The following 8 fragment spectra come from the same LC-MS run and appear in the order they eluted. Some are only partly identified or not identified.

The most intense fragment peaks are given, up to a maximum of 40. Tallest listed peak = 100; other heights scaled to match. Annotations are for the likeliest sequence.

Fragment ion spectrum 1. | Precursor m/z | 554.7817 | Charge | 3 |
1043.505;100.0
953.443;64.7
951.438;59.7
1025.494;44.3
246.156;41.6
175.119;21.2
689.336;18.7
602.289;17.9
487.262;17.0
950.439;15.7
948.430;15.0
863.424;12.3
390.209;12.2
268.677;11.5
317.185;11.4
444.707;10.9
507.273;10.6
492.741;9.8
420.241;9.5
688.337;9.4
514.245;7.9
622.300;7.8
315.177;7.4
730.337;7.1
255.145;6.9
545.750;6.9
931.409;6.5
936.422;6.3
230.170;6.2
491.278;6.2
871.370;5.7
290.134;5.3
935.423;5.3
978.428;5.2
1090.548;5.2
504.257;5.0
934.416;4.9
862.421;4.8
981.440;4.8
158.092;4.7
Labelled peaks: nothing assigned
Likeliest peptide: unknown

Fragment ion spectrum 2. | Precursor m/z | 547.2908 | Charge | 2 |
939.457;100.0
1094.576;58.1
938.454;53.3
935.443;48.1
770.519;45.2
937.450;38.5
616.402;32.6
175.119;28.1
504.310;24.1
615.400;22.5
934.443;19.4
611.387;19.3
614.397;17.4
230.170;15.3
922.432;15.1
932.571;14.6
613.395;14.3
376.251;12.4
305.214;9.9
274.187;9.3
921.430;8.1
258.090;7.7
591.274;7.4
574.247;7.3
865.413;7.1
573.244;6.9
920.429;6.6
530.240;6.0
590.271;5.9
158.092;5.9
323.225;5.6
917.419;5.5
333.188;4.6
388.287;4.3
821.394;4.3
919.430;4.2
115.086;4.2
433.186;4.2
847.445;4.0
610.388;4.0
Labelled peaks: nothing assigned
Likeliest peptide: not identified

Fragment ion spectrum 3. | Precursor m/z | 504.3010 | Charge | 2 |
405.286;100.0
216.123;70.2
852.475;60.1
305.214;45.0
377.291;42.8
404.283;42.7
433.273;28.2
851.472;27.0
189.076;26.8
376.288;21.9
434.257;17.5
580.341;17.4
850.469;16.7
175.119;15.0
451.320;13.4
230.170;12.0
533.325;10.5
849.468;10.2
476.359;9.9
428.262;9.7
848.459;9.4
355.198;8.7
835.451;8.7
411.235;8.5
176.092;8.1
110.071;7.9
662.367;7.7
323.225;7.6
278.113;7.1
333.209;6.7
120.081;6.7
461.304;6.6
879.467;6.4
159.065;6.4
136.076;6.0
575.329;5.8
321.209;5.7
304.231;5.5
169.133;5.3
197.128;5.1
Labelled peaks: nothing assigned
Likeliest peptide: no peptide assigned

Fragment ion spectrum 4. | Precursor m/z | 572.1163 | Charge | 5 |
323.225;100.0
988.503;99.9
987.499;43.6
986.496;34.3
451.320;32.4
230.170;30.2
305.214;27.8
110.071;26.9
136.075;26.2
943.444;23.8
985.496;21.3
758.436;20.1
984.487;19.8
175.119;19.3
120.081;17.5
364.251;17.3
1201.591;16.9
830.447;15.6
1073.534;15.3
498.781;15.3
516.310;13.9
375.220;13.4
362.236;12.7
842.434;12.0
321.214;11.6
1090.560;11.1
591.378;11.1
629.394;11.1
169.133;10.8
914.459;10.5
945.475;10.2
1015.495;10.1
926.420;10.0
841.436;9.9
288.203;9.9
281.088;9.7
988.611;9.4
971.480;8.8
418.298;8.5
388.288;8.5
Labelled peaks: nothing assigned
Likeliest peptide: unknown

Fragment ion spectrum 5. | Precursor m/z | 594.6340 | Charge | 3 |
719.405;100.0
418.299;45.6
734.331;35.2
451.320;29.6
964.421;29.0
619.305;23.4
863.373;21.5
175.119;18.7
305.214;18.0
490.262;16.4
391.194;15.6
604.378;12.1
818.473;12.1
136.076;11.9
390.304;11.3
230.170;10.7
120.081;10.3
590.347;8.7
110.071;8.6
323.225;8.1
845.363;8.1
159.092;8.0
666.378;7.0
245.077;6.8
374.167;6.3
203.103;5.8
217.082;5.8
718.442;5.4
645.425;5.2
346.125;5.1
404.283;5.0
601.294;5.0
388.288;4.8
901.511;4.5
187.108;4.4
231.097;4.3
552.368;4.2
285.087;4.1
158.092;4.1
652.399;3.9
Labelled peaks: y_1 175.12, y_3 391.19, y_4 490.26, y_5 619.31, y_6 734.33, y_7 863.37, y_8 964.42, b_1 418.30, b_2 604.38, b_3 719.41, b_4 818.47, y_1-NH3 158.09, y_3-NH3 374.17, y_5-H2O 601.29, y_7-H2O 845.36, b_5-H2O 901.51, a_1 390.30, int. VS 187.11, int. TE-CO 203.10, int. SE 217.08, int. TE 231.10, int. ED 245.08, int. TED 346.13, W immonium 159.09, tag ion 305.21
Likeliest peptide: (+304.21)-LWDVTEDEVSER (prob. 0.99)
Formula: C71[13C]7H121N17[15N]2O28
Monoisotopic mass: 1780.8804 Da
Share of listed intensity explained: 77%

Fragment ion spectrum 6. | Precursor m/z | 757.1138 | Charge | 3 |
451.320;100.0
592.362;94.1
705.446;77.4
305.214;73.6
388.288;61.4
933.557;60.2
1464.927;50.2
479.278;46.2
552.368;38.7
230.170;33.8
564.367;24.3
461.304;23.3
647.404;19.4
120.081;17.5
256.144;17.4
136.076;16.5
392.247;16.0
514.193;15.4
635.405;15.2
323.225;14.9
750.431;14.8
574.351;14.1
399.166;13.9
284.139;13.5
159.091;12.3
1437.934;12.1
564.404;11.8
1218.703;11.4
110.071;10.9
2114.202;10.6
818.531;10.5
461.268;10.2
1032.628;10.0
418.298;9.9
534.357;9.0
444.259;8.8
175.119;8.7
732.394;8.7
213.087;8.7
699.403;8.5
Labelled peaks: nothing assigned
Likeliest peptide: no confident match
Part of the spectrum fits: (+304.21)-SSILLDVK(+304.21)PWDDETDM(+15.99)TK(+304.21) (4+, m/z 756.16): y_1 451.32, b_2 479.28, y_2 552.37, b_3 592.36, y_3 699.40, b_4 705.45, b_5 818.53, b_6 933.56, b_7 1032.63, b_8 1464.93

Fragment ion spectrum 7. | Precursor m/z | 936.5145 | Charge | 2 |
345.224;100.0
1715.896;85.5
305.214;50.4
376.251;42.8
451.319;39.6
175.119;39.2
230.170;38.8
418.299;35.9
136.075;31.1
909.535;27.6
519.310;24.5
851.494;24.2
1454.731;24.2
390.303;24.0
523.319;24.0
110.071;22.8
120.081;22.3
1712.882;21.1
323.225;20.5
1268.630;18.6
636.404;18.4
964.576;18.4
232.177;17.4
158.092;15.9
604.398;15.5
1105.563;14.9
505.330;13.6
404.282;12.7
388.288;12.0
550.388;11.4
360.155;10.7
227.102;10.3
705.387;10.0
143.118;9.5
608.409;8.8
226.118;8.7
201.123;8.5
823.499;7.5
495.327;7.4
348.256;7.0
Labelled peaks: y_1 175.12, y_3 345.22, y_11 1105.56, y_12 1268.63, y_14 1454.73, b_1 418.30, b_2 505.33, b_3 604.40, y_1-NH3 158.09, a_1 390.30, Y immonium 136.08, tag ion 305.21
Likeliest peptide: (+304.21)-ISVYSIMGGSIDGLR (prob. 0.90)
Formula: C76[13C]7H139N19[15N]2O25S
Monoisotopic mass: 1871.0147 Da
Share of listed intensity explained: 40%

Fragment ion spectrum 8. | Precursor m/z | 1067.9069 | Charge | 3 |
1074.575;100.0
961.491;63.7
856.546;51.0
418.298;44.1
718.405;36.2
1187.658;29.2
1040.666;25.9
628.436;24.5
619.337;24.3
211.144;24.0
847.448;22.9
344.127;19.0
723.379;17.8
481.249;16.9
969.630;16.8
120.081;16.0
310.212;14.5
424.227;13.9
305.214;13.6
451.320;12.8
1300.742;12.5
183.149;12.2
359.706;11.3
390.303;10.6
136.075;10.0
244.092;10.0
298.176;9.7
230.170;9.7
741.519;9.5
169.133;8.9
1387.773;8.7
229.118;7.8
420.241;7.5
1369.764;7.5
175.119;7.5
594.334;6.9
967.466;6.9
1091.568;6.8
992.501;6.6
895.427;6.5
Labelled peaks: nothing assigned
Likeliest peptide: unassigned

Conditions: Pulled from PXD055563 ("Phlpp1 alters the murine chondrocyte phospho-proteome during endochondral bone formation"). The sample was obtained from Mus musculus. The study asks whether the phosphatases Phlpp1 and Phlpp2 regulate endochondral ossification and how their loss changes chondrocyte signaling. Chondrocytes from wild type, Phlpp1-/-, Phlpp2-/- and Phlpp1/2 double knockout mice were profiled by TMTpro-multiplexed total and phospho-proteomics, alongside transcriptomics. Sample conditions: material: chondrocytes; extract: total protein (unenriched); fraction: 07. Proteolysis was carried out with trypsin. The measurements were made on Orbitrap Fusion Lumos.